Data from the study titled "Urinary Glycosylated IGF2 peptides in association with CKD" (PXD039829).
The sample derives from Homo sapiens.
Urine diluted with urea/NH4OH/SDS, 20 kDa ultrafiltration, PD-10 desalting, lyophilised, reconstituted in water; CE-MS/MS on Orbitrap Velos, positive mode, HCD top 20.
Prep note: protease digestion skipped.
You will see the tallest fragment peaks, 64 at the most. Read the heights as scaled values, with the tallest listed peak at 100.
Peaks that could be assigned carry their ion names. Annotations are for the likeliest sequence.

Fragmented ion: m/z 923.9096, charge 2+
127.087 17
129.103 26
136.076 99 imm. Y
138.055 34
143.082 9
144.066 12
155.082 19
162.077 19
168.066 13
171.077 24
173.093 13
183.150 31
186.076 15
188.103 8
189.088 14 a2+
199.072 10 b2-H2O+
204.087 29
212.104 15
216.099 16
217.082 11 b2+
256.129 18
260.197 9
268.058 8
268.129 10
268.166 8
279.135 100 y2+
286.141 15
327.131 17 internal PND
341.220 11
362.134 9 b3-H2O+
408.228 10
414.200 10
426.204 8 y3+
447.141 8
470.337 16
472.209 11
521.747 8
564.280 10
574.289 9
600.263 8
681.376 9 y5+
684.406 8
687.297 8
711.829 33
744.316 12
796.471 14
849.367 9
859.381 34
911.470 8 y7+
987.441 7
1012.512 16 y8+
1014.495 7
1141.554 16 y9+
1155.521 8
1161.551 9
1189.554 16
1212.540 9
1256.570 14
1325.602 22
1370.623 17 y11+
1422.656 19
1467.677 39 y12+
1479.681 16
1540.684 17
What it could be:
1. DTYPNDETTERVFPY (confident, 99%)
Chemical formula: C82H115N19O30; Calculated monoisotopic mass: 1845.8057 Da; Precursor error: -0.6 ppm; Cleavages seen: 9 of 14; Species: Homo sapiens